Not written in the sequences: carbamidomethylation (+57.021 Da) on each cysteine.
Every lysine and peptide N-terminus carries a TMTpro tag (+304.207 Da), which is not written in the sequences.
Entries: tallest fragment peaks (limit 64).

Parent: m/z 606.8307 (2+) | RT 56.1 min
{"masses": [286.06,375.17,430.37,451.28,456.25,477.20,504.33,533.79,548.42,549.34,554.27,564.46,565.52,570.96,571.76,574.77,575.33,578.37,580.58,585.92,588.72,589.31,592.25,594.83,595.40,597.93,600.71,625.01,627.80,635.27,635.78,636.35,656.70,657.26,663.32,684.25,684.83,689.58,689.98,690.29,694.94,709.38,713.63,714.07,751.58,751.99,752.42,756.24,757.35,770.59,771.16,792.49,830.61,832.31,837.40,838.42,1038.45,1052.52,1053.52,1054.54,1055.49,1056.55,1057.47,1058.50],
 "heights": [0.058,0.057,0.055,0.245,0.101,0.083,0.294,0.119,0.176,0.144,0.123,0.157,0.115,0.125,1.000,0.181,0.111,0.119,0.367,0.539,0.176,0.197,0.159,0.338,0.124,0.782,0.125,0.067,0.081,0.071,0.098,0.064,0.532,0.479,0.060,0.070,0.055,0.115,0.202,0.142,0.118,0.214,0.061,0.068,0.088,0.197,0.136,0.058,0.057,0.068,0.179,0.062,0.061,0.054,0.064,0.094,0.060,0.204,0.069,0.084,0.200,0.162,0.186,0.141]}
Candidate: AFADEVTR - 90%
PTMs: only the fixed ones
Monoisotopic mass: 1211.6471 Da
Precursor mass error: -0.2 ppm
Matched intensity: 16%
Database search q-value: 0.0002
Protein: Circadian input-output histidine kinase CikA (KY5_2675, A0A291Q895)
Protein's organism: Streptomyces formicae
Measured neutral mass: 1211.647 Da
Residues the ladder does not order: A3-D4, V6-T7
Matched peaks:
  375.17 y3
  504.33 y4
  597.93 p-H2O^2
  690.29 y6
  709.38 b4
  837.40 y7
  838.42 b5
  1038.45 b7

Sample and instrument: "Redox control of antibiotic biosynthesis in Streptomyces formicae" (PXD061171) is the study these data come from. Sample from Streptomyces formicae. Conditions of this sample: material: whole-cell biomass; medium: SFM agar; time: 5 days growth. The digesting enzyme was trypsin. The instrument was Orbitrap Eclipse, and the fragmentation method was CID. Fragment m/z values are accurate only to about 0.5.